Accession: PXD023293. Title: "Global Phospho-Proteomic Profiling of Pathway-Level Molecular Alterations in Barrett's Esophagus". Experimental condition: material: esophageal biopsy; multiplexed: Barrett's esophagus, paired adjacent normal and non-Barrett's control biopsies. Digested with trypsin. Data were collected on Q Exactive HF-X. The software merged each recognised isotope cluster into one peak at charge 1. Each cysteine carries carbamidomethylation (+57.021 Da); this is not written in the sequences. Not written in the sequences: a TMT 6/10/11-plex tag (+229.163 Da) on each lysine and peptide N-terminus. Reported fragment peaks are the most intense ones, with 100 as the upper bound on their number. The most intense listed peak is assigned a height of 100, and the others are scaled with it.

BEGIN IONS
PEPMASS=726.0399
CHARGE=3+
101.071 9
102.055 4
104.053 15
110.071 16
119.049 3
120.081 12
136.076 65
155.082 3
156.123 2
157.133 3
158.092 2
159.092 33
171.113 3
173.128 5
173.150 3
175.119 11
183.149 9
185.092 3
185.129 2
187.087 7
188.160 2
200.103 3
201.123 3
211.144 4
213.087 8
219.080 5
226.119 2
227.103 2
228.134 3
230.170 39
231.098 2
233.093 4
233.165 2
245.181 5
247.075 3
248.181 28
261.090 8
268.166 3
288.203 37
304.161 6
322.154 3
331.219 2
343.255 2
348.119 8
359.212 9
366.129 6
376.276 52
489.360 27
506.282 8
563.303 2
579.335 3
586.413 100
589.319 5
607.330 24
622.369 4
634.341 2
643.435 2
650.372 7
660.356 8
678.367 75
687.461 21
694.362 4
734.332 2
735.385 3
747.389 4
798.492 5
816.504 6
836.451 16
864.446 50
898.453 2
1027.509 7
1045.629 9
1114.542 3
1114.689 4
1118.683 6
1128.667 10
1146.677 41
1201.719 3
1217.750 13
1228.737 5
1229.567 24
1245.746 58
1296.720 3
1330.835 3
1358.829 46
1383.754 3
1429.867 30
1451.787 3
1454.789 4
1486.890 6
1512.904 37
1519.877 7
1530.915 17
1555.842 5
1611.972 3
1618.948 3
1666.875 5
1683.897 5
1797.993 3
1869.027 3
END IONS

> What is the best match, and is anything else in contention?
EFTAWYSDMETPLK
Probability correct: 0.99

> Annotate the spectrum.
102.055,E immonium
104.053,M immonium
120.081,F immonium
136.076,Y immonium
159.092,W immonium
183.149,PL-CO internal
211.144,PL internal
213.087,ET-H2O internal
219.080,DM-CO internal
230.170,cleaved tag
231.098,ET internal
245.181,y(2)²⁺
247.075,DM internal
261.090,ME internal
331.219,a(1)
348.119,YSD-H2O internal
359.212,b(1)
366.129,YSD internal
376.276,y(1)
489.360,y(2)
506.282,b(2)
579.335,a(3)
586.413,y(3)
589.319,b(3)-H2O
607.330,b(3)
650.372,a(4)
660.356,b(4)-H2O
678.367,b(4)
687.461,y(4)
798.492,y(5)-H2O
816.504,y(5)
836.451,a(5)
864.446,b(5)
1027.509,b(6)
1114.542,b(7)
1229.567,b(8)

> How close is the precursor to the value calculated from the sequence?
Computed m/z 726.0394, giving +0.7 ppm error.

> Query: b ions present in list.
b1, b2, b3, b4, b5, b6, b7 and b8.